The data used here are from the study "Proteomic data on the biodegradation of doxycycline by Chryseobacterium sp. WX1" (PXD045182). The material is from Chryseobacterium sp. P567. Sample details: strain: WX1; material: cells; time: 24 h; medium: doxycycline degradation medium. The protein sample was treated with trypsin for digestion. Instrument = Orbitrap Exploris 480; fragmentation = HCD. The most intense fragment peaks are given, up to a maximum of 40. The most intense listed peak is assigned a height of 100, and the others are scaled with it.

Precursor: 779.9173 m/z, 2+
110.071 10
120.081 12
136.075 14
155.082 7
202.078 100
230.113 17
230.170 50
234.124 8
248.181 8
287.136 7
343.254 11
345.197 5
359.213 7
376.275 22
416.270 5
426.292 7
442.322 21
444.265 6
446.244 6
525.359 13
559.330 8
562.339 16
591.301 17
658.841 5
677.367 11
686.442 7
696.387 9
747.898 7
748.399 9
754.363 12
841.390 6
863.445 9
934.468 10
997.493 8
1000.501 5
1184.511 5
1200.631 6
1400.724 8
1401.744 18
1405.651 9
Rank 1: (+229.16)-ESLHWDGEK(+229.16)
P(correct): 99%
Mods: a TMT 6/10/11-plex tag on the N-terminus and a TMT 6/10/11-plex tag on K9 | Molecular formula: C64[13C]8H109N15[15N]2O21 | Theoretical neutral mass: 1557.8193 Da | Intensity explained: 32% | Bonds covered: 7 of 8 | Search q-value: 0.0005 | Measured neutral mass: 1557.820 Da | Order taken from the database: G7-E8
Matched peaks:
110.071 10 immonium H
120.081 12 unassigned
136.075 14 unassigned
155.082 7 unassigned
202.078 100 unassigned
230.113 17 unassigned
230.170 50 intact tag
234.124 8 unassigned
248.181 8 unassigned
287.136 7 unassigned
343.254 11 unassigned
345.197 5 unassigned
359.213 7 b1
376.275 22 y1
416.270 5 unassigned
426.292 7 unassigned
442.322 21 unassigned
444.265 6 unassigned
446.244 6 b2
525.359 13 unassigned
559.330 8 b3
562.339 16 y3
591.301 17 unassigned
658.841 5 unassigned
677.367 11 y4
686.442 7 unassigned
696.387 9 b4
747.898 7 unassigned
748.399 9 unassigned
754.363 12 unassigned
841.390 6 unassigned
863.445 9 y5
934.468 10 unassigned
997.493 8 b6
1000.501 5 y6
1184.511 5 unassigned
1200.631 6 y8
1400.724 8 unassigned
1401.744 18 unassigned
1405.651 9 unassigned